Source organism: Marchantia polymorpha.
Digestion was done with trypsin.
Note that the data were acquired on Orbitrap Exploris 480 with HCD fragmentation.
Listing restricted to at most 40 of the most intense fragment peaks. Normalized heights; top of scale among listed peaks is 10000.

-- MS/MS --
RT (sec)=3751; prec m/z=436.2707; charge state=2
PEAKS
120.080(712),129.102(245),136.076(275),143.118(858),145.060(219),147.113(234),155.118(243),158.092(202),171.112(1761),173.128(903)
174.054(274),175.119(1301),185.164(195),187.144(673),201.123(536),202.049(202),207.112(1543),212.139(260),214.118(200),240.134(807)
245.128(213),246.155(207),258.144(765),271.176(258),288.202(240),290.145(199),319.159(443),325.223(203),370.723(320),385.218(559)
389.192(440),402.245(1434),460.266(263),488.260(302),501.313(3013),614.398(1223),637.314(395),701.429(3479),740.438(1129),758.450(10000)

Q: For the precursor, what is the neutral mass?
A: First m/z − 1.00728, then × 2: 870.527 Da.

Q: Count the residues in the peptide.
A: Residue count: 8.

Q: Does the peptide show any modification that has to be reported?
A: No.

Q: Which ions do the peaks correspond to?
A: 175.12: y1, 288.20: y2, 402.25: y3, 501.31: y4, 614.40: y5, 701.43: y6, 758.45: y7, 171.11: b2, 258.14: b3, 158.09: y1-NH3, 271.18: y2-NH3, 385.22: y3-NH3, 740.44: y7-H2O, 370.72: y7-H2O^2, 240.13: b3-H2O, 143.12: a2, 145.06: internal-GS, 173.13: internal-SL-CO, 201.12: internal-SL, 214.12: internal-VN

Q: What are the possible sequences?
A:
1. IGSLVNLR	0.99

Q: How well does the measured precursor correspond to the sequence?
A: The expected m/z is 436.2716, making the error -2.1 ppm.

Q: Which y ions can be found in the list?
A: y1, y2, y3, y4, y5, y6 and y7.

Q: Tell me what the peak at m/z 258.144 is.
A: Ion: b3. m/z: 258.144. Corresponds to the first 3 residues (IGS), charge 1+.

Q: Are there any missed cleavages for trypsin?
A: No, none.